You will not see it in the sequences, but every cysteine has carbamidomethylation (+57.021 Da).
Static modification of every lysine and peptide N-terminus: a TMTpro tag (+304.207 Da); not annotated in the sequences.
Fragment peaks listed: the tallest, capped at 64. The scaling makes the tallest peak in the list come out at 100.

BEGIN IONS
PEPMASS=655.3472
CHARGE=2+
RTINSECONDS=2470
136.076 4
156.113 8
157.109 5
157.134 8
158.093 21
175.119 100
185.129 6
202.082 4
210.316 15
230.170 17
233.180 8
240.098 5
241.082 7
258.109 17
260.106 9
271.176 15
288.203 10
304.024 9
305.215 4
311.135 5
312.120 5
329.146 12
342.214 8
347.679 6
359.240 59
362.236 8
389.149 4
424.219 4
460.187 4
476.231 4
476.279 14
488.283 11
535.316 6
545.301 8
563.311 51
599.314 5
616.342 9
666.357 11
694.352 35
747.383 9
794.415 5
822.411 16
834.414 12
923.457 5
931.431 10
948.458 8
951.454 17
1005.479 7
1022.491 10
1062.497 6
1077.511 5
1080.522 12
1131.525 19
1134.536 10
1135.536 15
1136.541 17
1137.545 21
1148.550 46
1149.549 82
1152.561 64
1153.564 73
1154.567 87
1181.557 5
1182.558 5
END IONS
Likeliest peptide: GNSMQEALR
Confidence in the match: firm
PTMs: only the fixed ones
Chemical formula: C47[13C]7H93N15[15N]2O18S
Calculated mass: 1308.6781 Da
Precursor error: +1.4 ppm
Backbone bonds with an ion: 8 of 8
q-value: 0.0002
Observed mass: 1308.680 Da
Fragment ions:
y1	175.12
y3	359.24
b3	563.31
b4	694.35
y1-NH3	158.09
internal QE	258.11
b6	951.45
b5	822.41
y2-NH3	271.18
b2	476.28
internal QEA	329.15
y7	834.41
y4	488.28
a4	666.36
y2	288.20
y8-NH3	931.43
b7	1022.49
y6	747.38
internal MQ	260.11
y5	616.34
y3-NH3	342.21
b3-H2O	545.30
internal AL-CO	157.13
b1	362.24
y8	948.46
a3	535.32
internal AL	185.13
y5-NH3	599.31
internal QEA-H2O	311.14
a6	923.46
internal QE-H2O	240.10
y1-H2O	157.11
a5	794.42
internal MQE	389.15
intact tag	305.22
internal NS	202.08
internal MQEA	460.19

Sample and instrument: In terms of species, the sample is from Rattus norvegicus. The proteins were cleaved with trypsin. Tandem mass spectra were obtained on Q Exactive HF by means of HCD fragmentation.